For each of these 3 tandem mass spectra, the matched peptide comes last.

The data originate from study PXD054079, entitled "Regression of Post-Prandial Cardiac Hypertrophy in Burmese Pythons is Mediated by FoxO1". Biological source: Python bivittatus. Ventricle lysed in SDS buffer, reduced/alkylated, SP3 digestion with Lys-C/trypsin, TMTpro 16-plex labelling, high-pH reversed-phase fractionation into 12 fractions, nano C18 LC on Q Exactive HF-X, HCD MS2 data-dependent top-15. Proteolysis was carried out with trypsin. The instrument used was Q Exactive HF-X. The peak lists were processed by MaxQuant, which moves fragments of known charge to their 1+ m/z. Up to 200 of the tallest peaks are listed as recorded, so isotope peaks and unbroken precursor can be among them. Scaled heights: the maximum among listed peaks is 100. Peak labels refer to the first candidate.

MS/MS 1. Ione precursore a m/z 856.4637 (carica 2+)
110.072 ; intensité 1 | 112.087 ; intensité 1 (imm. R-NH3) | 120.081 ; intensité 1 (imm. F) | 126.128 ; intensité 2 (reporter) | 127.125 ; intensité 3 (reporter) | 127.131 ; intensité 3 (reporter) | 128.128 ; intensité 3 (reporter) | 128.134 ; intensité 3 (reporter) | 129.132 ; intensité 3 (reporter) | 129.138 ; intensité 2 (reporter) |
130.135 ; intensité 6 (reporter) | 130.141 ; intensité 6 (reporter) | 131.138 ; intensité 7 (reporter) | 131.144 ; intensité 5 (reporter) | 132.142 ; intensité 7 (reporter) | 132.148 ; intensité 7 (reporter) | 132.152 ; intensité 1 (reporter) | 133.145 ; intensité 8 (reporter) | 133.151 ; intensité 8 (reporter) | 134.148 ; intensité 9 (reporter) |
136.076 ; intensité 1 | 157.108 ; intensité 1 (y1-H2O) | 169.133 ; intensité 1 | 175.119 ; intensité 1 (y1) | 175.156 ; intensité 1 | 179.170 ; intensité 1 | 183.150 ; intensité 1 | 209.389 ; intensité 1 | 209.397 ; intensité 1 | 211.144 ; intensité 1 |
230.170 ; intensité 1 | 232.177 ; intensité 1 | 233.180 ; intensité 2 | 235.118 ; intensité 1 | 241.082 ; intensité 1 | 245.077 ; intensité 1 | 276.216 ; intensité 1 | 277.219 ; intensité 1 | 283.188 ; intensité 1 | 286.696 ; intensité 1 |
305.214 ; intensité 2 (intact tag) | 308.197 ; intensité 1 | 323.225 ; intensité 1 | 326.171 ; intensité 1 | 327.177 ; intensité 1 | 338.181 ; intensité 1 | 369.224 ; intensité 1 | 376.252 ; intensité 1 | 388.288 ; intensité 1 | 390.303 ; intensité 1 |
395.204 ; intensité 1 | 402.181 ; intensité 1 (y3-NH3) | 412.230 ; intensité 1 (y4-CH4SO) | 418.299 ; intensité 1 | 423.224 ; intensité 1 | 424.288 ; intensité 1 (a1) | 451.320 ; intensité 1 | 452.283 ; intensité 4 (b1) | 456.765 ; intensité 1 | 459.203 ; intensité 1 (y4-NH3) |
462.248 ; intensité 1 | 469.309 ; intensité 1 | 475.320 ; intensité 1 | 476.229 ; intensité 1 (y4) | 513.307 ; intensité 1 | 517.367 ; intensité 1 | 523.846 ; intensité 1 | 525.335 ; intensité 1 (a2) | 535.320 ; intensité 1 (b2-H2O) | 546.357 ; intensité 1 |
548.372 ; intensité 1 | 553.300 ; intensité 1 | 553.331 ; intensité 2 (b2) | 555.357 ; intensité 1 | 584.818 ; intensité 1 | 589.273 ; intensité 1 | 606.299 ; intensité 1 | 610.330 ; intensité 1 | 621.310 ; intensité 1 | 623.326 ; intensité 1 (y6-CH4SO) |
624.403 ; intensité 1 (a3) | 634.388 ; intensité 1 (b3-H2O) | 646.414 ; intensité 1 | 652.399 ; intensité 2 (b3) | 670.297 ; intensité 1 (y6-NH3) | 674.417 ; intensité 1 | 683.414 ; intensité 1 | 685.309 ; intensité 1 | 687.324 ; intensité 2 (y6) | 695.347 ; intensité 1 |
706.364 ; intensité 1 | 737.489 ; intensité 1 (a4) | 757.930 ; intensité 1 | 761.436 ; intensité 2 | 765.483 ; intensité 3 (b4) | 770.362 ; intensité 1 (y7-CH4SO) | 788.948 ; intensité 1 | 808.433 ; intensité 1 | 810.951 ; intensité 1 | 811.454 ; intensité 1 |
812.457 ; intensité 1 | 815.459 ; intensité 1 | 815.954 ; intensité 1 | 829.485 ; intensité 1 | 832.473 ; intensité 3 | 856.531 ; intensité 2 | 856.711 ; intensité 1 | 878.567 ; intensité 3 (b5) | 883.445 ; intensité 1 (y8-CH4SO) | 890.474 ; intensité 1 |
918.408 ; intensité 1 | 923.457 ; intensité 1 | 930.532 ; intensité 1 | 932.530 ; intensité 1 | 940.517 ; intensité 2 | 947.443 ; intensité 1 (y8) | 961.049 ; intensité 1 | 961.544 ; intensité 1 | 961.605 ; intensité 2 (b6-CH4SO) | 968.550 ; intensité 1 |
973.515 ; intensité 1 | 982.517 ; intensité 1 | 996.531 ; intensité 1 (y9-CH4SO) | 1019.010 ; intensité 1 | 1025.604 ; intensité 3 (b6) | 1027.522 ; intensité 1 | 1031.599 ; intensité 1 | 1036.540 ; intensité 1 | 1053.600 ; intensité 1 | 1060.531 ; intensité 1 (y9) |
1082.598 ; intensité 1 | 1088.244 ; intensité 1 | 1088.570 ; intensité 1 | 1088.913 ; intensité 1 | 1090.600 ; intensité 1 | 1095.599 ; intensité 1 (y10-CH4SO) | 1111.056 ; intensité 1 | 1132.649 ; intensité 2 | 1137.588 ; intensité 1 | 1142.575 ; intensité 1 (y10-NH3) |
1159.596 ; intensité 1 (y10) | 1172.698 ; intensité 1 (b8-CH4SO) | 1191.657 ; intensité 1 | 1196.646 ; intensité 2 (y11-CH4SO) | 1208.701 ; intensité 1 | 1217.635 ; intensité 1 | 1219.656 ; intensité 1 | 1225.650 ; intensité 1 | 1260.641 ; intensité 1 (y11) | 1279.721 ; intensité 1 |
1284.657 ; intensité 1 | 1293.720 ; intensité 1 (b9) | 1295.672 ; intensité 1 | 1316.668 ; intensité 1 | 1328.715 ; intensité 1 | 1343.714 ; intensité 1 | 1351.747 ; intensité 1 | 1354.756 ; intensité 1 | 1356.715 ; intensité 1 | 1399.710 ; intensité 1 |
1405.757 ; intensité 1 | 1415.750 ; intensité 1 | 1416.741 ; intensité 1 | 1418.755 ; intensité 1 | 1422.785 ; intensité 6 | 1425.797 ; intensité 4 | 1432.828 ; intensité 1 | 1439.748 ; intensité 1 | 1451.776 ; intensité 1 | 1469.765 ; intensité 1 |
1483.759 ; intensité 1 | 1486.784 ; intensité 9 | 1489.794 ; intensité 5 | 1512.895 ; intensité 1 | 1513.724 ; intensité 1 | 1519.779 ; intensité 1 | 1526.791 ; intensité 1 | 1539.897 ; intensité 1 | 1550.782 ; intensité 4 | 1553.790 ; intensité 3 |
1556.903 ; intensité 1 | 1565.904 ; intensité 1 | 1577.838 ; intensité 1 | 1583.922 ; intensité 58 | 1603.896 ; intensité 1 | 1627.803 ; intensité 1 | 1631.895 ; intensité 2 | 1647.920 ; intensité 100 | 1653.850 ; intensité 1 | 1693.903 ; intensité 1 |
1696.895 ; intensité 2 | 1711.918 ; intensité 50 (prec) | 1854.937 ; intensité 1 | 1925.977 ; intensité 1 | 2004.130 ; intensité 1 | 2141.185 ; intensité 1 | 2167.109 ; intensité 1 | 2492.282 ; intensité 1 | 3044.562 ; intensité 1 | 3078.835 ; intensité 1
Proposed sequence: (tmtpro)-FTVLLM(ox)PNGPM(ox)R
Assignment confidence: 90%
Bond coverage: 9 of 11
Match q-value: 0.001
Taxon: Python bivittatus
Measured neutral mass: 1710.913 Da
Stretches of unproven order: P7-N8, P10-M11

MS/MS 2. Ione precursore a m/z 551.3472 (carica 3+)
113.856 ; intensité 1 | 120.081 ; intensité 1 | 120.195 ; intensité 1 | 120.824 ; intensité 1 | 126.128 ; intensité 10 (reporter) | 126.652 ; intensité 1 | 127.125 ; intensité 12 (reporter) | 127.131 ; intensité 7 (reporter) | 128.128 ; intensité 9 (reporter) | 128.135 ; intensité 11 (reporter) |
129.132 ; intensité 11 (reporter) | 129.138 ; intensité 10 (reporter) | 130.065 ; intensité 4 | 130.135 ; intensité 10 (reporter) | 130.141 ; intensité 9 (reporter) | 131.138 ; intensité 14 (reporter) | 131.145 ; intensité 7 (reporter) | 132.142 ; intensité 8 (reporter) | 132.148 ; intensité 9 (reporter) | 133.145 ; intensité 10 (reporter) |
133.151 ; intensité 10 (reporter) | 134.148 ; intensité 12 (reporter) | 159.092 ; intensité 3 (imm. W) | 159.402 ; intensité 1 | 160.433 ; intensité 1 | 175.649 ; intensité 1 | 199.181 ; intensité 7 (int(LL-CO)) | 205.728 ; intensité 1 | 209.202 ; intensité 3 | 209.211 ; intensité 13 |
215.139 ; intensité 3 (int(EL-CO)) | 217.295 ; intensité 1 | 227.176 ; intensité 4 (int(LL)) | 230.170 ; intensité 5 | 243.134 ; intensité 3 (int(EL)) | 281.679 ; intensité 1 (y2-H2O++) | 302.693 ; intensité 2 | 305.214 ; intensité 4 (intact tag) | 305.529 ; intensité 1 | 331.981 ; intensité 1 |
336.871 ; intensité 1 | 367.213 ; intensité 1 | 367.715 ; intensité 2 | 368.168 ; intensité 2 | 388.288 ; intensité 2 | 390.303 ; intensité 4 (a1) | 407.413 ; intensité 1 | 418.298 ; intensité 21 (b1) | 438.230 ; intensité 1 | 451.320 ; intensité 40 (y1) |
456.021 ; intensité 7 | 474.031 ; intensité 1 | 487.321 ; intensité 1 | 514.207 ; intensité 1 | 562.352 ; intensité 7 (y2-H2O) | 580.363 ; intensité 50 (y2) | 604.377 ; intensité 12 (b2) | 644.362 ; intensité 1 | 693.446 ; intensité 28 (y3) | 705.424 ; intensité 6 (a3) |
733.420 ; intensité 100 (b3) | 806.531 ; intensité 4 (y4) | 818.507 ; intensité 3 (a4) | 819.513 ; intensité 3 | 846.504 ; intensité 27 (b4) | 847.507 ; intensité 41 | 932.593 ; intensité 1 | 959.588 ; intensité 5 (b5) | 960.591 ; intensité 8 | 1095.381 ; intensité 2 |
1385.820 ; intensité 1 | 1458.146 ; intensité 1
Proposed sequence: (tmtpro)-LWELLLEK(tmtpro)
Assignment confidence: 99%
Bond coverage: 7 of 7
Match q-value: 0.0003
Taxon: Python bivittatus
Measured neutral mass: 1651.020 Da
Stretches of unproven order: none

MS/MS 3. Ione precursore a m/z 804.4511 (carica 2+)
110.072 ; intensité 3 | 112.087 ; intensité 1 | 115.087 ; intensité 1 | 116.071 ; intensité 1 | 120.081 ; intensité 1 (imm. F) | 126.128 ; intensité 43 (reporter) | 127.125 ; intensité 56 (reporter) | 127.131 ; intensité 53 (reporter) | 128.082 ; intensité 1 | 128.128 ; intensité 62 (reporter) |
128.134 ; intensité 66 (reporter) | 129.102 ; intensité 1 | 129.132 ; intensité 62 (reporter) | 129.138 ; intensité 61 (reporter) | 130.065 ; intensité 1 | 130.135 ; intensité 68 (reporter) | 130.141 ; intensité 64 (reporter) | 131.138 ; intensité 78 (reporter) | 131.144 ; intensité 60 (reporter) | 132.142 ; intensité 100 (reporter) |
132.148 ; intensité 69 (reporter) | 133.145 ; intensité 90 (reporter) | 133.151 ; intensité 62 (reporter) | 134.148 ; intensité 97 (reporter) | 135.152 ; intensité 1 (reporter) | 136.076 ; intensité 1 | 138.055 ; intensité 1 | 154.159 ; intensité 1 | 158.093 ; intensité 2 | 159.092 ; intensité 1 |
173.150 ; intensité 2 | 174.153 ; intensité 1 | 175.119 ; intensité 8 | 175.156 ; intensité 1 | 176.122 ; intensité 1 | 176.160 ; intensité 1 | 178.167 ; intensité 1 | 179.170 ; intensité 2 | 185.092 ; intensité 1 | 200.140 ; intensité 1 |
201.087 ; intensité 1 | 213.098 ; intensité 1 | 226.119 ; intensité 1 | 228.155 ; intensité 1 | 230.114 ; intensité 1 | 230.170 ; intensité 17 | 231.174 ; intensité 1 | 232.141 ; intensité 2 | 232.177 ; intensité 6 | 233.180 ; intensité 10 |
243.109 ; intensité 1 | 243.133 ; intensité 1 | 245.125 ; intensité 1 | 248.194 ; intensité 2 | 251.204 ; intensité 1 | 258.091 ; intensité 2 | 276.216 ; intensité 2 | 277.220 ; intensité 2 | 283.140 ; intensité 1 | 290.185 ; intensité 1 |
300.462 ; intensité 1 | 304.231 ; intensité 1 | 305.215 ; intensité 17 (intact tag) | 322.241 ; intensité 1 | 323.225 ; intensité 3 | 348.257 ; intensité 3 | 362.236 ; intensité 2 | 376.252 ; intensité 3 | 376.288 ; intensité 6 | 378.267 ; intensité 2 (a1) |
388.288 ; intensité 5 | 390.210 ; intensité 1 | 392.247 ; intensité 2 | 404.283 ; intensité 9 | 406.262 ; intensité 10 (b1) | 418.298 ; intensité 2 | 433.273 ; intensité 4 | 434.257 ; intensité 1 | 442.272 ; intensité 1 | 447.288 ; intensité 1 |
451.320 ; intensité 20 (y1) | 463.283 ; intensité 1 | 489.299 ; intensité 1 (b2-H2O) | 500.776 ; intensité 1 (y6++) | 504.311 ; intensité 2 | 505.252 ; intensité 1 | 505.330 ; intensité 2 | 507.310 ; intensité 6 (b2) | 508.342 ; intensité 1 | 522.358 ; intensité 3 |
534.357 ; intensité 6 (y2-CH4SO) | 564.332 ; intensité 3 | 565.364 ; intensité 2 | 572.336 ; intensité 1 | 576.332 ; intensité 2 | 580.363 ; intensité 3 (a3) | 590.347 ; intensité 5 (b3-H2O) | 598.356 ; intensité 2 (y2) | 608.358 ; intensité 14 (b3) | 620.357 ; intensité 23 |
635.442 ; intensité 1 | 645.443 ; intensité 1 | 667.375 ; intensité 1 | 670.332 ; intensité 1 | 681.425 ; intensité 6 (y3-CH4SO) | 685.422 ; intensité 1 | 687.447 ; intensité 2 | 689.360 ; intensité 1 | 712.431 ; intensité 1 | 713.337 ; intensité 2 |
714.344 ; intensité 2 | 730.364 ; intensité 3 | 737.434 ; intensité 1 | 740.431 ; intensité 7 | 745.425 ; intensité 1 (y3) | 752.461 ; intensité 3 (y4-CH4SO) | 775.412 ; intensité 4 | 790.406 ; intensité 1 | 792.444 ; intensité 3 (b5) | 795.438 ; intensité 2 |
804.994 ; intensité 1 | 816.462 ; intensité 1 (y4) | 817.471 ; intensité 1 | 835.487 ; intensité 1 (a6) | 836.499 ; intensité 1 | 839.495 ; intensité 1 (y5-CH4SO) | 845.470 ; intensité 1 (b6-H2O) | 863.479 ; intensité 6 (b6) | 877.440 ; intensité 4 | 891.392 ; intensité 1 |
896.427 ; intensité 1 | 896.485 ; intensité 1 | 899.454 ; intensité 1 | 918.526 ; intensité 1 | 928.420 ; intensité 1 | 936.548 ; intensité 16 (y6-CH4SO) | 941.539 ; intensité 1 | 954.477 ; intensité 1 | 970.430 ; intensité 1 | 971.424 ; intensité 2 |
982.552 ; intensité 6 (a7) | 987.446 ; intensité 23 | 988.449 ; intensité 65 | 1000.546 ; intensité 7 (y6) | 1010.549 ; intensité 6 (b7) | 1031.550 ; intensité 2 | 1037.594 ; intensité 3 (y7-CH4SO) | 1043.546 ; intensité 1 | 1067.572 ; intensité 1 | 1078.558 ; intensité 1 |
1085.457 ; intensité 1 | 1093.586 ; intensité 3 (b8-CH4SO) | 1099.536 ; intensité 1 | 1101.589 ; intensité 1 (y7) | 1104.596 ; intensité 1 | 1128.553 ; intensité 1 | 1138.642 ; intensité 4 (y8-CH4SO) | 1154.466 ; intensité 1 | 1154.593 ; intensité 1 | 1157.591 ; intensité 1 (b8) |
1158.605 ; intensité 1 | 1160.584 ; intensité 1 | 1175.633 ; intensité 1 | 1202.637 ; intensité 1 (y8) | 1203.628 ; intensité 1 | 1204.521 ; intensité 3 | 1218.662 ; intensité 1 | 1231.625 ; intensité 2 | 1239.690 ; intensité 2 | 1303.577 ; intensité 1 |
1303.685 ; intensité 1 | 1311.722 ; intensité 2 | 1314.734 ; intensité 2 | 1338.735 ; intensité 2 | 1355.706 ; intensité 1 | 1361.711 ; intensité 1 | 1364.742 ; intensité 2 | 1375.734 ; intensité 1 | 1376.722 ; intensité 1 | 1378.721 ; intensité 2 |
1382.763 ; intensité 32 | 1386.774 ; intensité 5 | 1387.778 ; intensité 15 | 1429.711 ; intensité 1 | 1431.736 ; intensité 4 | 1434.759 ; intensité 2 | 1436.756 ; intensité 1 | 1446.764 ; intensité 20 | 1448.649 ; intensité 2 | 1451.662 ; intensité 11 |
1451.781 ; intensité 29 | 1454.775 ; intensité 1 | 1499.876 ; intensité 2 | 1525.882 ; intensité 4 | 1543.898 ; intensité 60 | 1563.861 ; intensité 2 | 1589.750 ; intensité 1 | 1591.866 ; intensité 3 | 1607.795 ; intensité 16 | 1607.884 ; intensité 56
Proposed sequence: (tmtpro)-TTTPSAFM(ox)K(tmtpro)
Assignment confidence: 90%
Bond coverage: 7 of 8
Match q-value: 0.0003
Taxon: Python bivittatus
Measured neutral mass: 1606.888 Da
Stretches of unproven order: P4-S5